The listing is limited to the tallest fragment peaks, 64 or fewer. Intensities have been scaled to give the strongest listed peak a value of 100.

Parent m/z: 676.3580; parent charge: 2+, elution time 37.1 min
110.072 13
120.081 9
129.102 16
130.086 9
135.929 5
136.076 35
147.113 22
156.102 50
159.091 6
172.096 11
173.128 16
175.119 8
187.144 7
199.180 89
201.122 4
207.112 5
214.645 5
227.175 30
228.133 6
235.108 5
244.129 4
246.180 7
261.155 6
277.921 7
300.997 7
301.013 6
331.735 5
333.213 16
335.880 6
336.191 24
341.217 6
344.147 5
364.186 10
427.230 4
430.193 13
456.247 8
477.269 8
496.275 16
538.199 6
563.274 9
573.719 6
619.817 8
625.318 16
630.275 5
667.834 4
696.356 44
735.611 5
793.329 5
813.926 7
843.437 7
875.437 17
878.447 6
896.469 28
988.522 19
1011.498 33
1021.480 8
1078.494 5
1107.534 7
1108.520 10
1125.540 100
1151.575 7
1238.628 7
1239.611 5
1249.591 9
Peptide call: LLNDK(+72.02)AEYSVK (prob. 90%)
PTMs: lactylation on K5 | Calculated mass: 1350.7031 Da | Precursor error: -1.2 ppm | Matched intensity: 60% | Cleavages seen: 10 of 10 | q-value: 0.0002 | Measured neutral mass: 1350.701 Da
Peak annotations: 147.113 y(1), 246.180 y(2), 333.213 y(3), 496.275 y(4), 625.318 y(5), 696.356 y(6), 896.469 y(7), 1011.498 y(8), 1125.540 y(9), 563.274 y(9)^2+, 1238.628 y(10), 619.817 y(10)^2+, 227.175 b(2), 341.217 b(3), 456.247 b(4), 129.102 y(1)-18, 130.086 y(1)-17, 1107.534 y(9)-18, 1108.520 y(9)-17, 199.180 a(2), 228.133 int(LN), 430.193 int(NDK(+72.02)), 136.076 immonium Y

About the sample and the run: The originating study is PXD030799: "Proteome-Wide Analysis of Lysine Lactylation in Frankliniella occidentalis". The analysed material came from Frankliniella sp. BIOUG14947-G11. Sample conditions: material: whole insect; extract: anti-lactyllysine immunoaffinity enrichment. Proteolysis was carried out with trypsin. Instrument = Q Exactive HF; fragmentation = HCD.